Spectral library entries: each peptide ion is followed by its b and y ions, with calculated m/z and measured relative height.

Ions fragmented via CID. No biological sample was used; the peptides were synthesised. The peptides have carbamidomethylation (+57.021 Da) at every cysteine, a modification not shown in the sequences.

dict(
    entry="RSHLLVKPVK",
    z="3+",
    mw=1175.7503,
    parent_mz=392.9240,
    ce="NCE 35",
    productMz=np.array([147.1128,172.1206,191.1033,236.1681,244.1404,246.1812,247.6453,285.7023,304.1874,342.2444,343.2340,353.7216,381.1993,398.7864,417.7690,466.2954,467.3158,471.3289,494.2834,510.8318,515.8297,570.3973,607.3674,683.4814,706.4359,796.5655,834.5308,933.6244]),
    RelativeIntensity=np.array([0.24,0.02,0.06,0.03,0.12,0.03,0.23,0.06,0.33,0.13,0.16,0.20,1.00,0.04,0.14,0.06,0.23,0.17,0.31,0.10,0.45,0.26,0.08,0.11,0.10,0.01,0.03,0.01]),
    ann=["y1","y3++","b3++","y4++","b2","y2","b4++","y5++","b5++","y6++","y3","b6++","b3","y7++","b7++","b8++","y8++","y4","b4","y9++","b9++","y5","b5","y6","b6","y7","b7","y8"]
)

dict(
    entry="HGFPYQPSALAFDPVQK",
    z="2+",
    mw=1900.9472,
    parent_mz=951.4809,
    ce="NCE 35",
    productMz=np.array([275.1714,342.1561,374.2398,439.2088,459.2582,471.2926,493.2299,494.7767,538.2928,549.7720,585.2905,586.3195,602.2722,716.3383,730.3307,732.3801,733.3879,764.8646,780.9065,804.4250,814.3988,827.3835,854.4407,878.4281,882.9514,914.4155,917.5091,985.4526,988.5462,1075.5782,1098.5367,1169.5739,1172.6310,1300.6896,1316.6422,1431.6692,1463.7529,1528.7219,1560.8057,1627.7904,1707.8740,1755.8489,1764.8955]),
    RelativeIntensity=np.array([0.04,0.15,0.14,0.03,0.08,0.79,0.04,0.06,0.07,0.08,0.07,0.09,0.09,0.13,0.37,0.08,0.20,0.07,0.33,0.22,0.11,0.09,0.53,0.21,0.10,0.25,0.23,0.09,0.09,0.05,0.25,0.15,0.65,0.12,0.14,1.00,0.06,0.04,0.43,0.08,0.04,0.06,0.01]),
    ann=["y2","b3","y3","b4","y8++","y4","b9++","y9++","y10++","b10++","b11++","y5","b5","b13++","b6","y13++","y6","b14++","y14++","y7","b15++","b7","y15++","b16++","y16++","b8","y8","b9","y9","y10","b10","b11","y11","y12","b12","b13","y13","b14","y14","b15","y15","b16","y16"]
)

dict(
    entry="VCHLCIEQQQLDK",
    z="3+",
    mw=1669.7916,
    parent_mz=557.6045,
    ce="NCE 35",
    productMz=np.array([188.1155,199.0863,252.1448,260.1064,262.1397,316.1741,335.6436,375.2238,380.2034,392.1856,397.1653,444.7247,456.7069,501.2667,503.2824,510.2493,520.7363,581.2820,584.7655,631.3409,637.8241,648.7948,670.2800,705.3369,706.3536,759.3995,762.8503,783.3640,786.3689,888.4421,912.4066,1001.5262,1040.4652,1168.5238]),
    RelativeIntensity=np.array([0.02,0.02,0.03,0.10,0.23,0.17,0.09,0.17,0.11,0.29,0.06,0.25,0.55,0.54,0.32,0.15,0.40,0.12,0.20,1.00,0.03,0.31,0.29,0.49,0.23,0.65,0.47,0.25,0.14,0.38,0.12,0.09,0.04,0.01]),
    ann=["y3++","b3++","y4++","b2","y2","y5++","b5++","y3","y6++","b6++","b3","y7++","b7++","y8++","y4","b4","b8++","y9++","b9++","y5","y10++","b10++","b5","b11++","y11++","y6","b12++","b6","y12++","y7","b7","y8","b8","b9"]
)

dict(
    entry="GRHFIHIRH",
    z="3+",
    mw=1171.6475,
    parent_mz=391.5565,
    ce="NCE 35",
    productMz=np.array([156.0768,213.1346,214.1299,249.6322,281.6641,306.1743,312.1779,338.2061,351.1888,374.7037,411.7403,425.2619,431.2458,480.2697,498.2572,509.2963,558.3203,562.3209,611.3412,675.4049,748.4001,822.4733]),
    RelativeIntensity=np.array([0.53,0.23,0.09,0.20,0.81,0.32,0.31,0.17,0.26,0.90,0.25,1.00,0.98,0.19,0.53,0.46,0.02,0.74,0.55,0.04,0.04,0.03]),
    ann=["y1","y3++","b2","b4++","y4++","b5++","y2","y5++","b3","b6++","y6++","y3","b7++","y7++","b4","b8++","y8++","y4","b5","y5","b6","y6"]
)

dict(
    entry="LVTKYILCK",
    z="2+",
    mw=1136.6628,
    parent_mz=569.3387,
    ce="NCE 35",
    productMz=np.array([213.1598,221.6548,267.1594,303.1865,307.1435,314.2074,412.7386,416.2706,420.2275,442.3024,463.2624,496.2859,512.7966,533.3116,605.3657,696.3749,718.4498,824.4698,831.5339,925.5176,991.5645,1024.5859]),
    RelativeIntensity=np.array([0.14,0.01,0.01,0.01,0.19,0.06,0.06,0.01,0.19,0.03,1.00,0.01,0.26,0.21,0.08,0.85,0.12,0.24,0.16,0.89,0.13,0.02]),
    ann=["b2","b4++","y4++","b5++","y2","b3","y6++","b7++","y3","b4","y7++","b8++","y8++","y4","b5","y5","b6","y6","b7","y7","b8","y8"]
)

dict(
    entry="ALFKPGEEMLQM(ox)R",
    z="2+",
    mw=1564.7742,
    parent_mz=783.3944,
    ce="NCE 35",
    productMz=np.array([322.1544,332.1969,372.2080,412.1937,450.2129,460.2918,502.2495,505.2257,553.7521,557.3446,563.2970,614.3661,617.7996,622.8208,691.3338,694.3375,696.3385,743.4086,823.3801,872.4512,952.4227,1003.4918,1009.4442,1106.4969,1116.5758,1234.5918,1244.6344,1381.6603,1391.6698]),
    RelativeIntensity=np.array([0.01,0.04,0.01,0.01,0.01,0.04,0.01,0.01,0.07,0.03,0.01,0.01,0.16,0.01,0.12,0.04,0.02,0.09,0.05,0.02,0.01,0.01,0.05,1.00,0.01,0.02,0.01,0.01,0.02]),
    ann=["y2","b3","b7++","y6++","y3","b4","b9++","y8++","y9++","b5","y4","b6","y10++","b11++","y11++","y5","b12++","b7","y6","b8","y7","b9","y8","y9","b10","y10","b11","y11","b12"]
)